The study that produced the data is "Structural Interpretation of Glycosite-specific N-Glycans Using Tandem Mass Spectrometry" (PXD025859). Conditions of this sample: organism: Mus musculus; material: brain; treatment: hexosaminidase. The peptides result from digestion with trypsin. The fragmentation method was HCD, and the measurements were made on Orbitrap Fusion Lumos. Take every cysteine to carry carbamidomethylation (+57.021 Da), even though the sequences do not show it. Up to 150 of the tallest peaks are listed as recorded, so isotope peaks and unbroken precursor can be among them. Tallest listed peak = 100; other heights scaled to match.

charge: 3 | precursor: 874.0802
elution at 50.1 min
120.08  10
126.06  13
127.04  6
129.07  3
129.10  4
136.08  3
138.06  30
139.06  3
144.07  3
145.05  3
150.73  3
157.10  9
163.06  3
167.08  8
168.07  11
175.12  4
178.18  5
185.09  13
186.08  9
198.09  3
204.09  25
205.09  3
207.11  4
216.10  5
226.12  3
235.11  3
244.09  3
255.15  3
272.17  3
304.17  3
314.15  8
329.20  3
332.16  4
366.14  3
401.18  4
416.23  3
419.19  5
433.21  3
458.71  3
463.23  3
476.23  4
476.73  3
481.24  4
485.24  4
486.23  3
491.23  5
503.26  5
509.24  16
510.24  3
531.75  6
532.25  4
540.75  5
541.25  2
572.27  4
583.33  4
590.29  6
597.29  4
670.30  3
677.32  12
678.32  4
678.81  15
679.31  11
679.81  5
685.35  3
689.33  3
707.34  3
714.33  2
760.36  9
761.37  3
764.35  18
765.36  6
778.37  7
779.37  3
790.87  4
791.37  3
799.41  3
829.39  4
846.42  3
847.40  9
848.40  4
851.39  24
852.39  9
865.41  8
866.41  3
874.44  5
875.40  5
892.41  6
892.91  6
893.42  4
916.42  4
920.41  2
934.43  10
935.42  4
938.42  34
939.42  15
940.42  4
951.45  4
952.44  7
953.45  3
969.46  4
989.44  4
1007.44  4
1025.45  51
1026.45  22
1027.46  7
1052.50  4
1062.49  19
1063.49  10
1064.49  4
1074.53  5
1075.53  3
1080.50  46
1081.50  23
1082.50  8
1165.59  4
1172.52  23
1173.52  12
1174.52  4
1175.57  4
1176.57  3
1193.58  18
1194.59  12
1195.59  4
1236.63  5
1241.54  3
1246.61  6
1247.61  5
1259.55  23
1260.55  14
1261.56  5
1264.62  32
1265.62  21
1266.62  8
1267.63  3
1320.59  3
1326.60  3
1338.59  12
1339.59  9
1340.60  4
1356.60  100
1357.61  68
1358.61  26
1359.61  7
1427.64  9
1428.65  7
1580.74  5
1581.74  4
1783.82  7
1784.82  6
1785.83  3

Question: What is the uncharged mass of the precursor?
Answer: The expression (m/z − 1.00728) × 3 evaluates to 2619.219 Da.

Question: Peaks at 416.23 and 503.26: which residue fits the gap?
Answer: The peaks are 87.03 apart, matching serine (S) with residue mass 87.03.

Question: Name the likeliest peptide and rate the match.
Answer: EELHPTASSQLAPSFSSSSSSSSGPR, firm

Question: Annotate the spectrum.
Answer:
- 120.08: Imm-F
- 157.10: int. PS-CO
- 167.08: int. PS-H2O
- 175.12: y1
- 185.09: int. PS
- 198.09: int. SQ-H2O
- 207.11: int. SF-CO
- 216.10: int. SQ
- 235.11: int. SF
- 255.15: y2-NH3
- 272.17: y2
- 314.15: int. PSF-H2O
- 329.20: y3
- 332.16: int. PSF
- 416.23: y4
- 419.19: int. PSFS
- 433.21: b8^2+
- 481.24: a4
- 491.23: b4-H2O
- 503.26: y5
- 509.24: b4
- 510.24: b4 13C
- 531.75: b10-H2O^2+
- 532.25: b10-H2O^2+ 13C
- 540.75: b10^2+
- 541.25: b10^2+ 13C
- 572.27: int. PTASSQ
- 590.29: y6
- 597.29: b11^2+
- 677.32: y7
- 678.32: y7 13C
- 678.81: y14^2+
- 679.31: y14^2+ 13C
- 679.81: y14^2+ 13C2
- 689.33: b6-H2O
- 707.34: b6
- 714.33: y15^2+
- 760.36: b7-H2O
- 761.37: b7-H2O 13C
- 764.35: y8
- 765.36: y8 13C
- 778.37: b7
- 847.40: b8-H2O
- 848.40: b8-H2O 13C
- 851.39: y9
- 852.39: y9 13C
- 865.41: b8
- 866.41: b8 13C
- 920.41: y10-H2O
- 934.43: b9-H2O
- 935.42: b9-H2O 13C
- 938.42: y10
- 939.42: y10 13C
- 940.42: y10 13C2
- 952.44: b9
- 953.45: b9 13C
- 1007.44: y11-H2O
- 1025.45: y11
- 1026.45: y11 13C
- 1027.46: y11 13C2
- 1052.50: a10
- 1062.49: b10-H2O
- 1063.49: b10-H2O 13C
- 1064.49: b10-H2O 13C2
- 1080.50: b10
- 1081.50: b10 13C
- 1082.50: b10 13C2
- 1165.59: a11
- 1172.52: y12
- 1173.52: y12 13C
- 1174.52: y12 13C2
- 1175.57: b11-H2O
- 1176.57: b11-H2O 13C
- 1193.58: b11
- 1194.59: b11 13C
- 1195.59: b11 13C2
- 1236.63: a12
- 1241.54: y13-H2O
- 1246.61: b12-H2O
- 1247.61: b12-H2O 13C
- 1259.55: y13
- 1260.55: y13 13C
- 1261.56: y13 13C2
- 1264.62: b12
- 1265.62: b12 13C
- 1266.62: b12 13C2
- 1267.63: b12 13C3
- 1338.59: y14-H2O
- 1339.59: y14-H2O 13C
- 1340.60: y14-H2O 13C2
- 1356.60: y14
- 1357.61: y14 13C
- 1358.61: y14 13C2
- 1359.61: y14 13C3
- 1427.64: y15
- 1428.65: y15 13C